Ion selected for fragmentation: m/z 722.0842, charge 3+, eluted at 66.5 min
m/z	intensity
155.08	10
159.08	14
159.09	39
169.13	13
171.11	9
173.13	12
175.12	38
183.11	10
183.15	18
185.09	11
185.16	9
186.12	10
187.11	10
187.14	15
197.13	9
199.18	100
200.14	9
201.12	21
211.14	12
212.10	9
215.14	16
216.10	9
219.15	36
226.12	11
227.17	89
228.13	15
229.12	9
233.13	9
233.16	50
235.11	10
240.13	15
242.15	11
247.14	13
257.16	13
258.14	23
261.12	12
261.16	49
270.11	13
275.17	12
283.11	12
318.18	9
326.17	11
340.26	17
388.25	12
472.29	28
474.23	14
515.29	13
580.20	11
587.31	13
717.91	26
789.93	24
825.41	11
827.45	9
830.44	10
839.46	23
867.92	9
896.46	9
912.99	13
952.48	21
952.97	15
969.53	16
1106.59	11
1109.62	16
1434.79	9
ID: IILFVGSPLDHLDDKLLQK [90%]
Molecular formula: C101H166N24O28 | Calculated monoisotopic mass: 2163.2303 Da | Bonds covered: 8 of 18 | Taxon: Phaeodactylum tricornutum | Neutral mass: 2163.231 Da | Order not shown by the fragments: G6-S7, P8-D10, H11-L16, Q18-K19
Peak assignments:
155.08	10	?
159.08	14	?
159.09	39	?
169.13	13	?
171.11	9	?
173.13	12	?
175.12	38	?
183.11	10	?
183.15	18	?
185.09	11	?
185.16	9	?
186.12	10	?
187.11	10	?
187.14	15	?
197.13	9	?
199.18	100	a2
200.14	9	?
201.12	21	?
211.14	12	?
212.10	9	?
215.14	16	?
216.10	9	?
219.15	36	?
226.12	11	?
227.17	89	b2
228.13	15	?
229.12	9	?
233.13	9	?
233.16	50	?
235.11	10	?
240.13	15	?
242.15	11	?
247.14	13	?
257.16	13	y2-H2O
258.14	23	y2-NH3
261.12	12	?
261.16	49	?
270.11	13	?
275.17	12	y2
283.11	12	?
318.18	9	?
326.17	11	int PLD
340.26	17	b3
388.25	12	y3
472.29	28	?
474.23	14	?
515.29	13	?
580.20	11	?
587.31	13	?
717.91	26	y12 2+
789.93	24	y14 2+
825.41	11	?
827.45	9	?
830.44	10	y15-H2O 2+
839.46	23	y15 2+
867.92	9	?
896.46	9	?
912.99	13	y16 2+
952.48	21	?
952.97	15	?
969.53	16	y17 2+
1106.59	11	?
1109.62	16	y9
1434.79	9	y12

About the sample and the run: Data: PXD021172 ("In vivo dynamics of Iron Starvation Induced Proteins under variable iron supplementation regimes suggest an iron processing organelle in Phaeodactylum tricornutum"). Taxon: Phaeodactylum tricornutum. The sample: material: cells. Protease used: trypsin. Instrument = Q Exactive Plus.